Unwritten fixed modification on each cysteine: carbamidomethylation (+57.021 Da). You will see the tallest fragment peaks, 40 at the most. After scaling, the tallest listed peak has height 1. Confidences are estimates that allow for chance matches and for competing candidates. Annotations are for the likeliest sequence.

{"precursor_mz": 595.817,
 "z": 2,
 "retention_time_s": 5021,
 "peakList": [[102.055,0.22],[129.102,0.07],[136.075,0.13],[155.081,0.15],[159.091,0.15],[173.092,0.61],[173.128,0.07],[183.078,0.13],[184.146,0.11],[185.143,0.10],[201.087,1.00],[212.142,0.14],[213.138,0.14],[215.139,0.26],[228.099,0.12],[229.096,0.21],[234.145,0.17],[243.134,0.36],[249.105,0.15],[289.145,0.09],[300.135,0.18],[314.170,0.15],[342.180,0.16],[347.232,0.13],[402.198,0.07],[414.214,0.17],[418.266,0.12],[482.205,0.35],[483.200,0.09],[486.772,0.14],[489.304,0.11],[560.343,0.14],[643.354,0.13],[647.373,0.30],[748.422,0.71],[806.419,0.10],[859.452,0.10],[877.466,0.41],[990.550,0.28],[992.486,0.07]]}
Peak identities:
234.145  y2+ +SK
347.232  y3+ +L
418.266  y4+ +A
489.304  y5+ +A
560.343  y6+ +A
647.373  y7+ +S
748.422  y8+ +T
877.466  y9+ +E
990.550  y10+ +L
201.087  b2+ +AE
314.170  b3+ +L
129.102  y1-H2O+
859.452  y9-H2O+
486.772  y10-H2O++
183.078  b2-H2O+
173.092  a2+
215.139  int EL-CO
243.134  int EL
102.055  immonium E
Candidate sequences: {"AELETSAAALSK": "high, 99%"}
Modifications: none
Elemental formula: C50H87N13O20
Cleavages seen: 9 of 11
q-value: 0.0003
Protein: Uncharacterized protein (LOC112293625, A9SIC8)
Taxon: Physcomitrium patens
Observed mass: 1189.619 Da

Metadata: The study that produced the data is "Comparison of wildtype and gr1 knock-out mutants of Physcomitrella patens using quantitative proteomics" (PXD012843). Sampled organism(s): Physcomitrium patens. The sample: material: protonema; treatment: high light; time: 1 h; mixed genotypes: wild type background (plastid roGFP2 sensor line) and gr1 knockout. Digested with trypsin. Fragmentation was carried out by HCD, with Q Exactive as the instrument.